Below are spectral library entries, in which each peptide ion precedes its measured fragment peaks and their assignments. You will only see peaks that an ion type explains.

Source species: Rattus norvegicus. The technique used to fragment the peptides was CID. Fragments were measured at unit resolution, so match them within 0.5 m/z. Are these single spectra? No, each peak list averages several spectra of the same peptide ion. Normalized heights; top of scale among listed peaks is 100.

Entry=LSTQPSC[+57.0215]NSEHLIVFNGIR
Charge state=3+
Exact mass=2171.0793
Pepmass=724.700
m/z & intensidad & asignación \\
581.8 & 5 & y(15)(3+) \\
606.4 & 3 & y(5) \\
607.4 & 1 & y(5) isotope \\
652.3 & 33 & y(17)-H2O(3+) \\
688.6 & 9 & y(6)-NH3 \\
705.4 & 6 & y(6) \\
818.5 & 2 & y(7) \\
819.5 & 1 & y(7) isotope \\
823.7 & 4 & y(14)(2+) \\
872.2 & 100 & y(15)(2+) \\
936.2 & 3 & y(16)(2+) \\
986.4 & 3 & y(17)(2+) \\
Est. probability: 0.99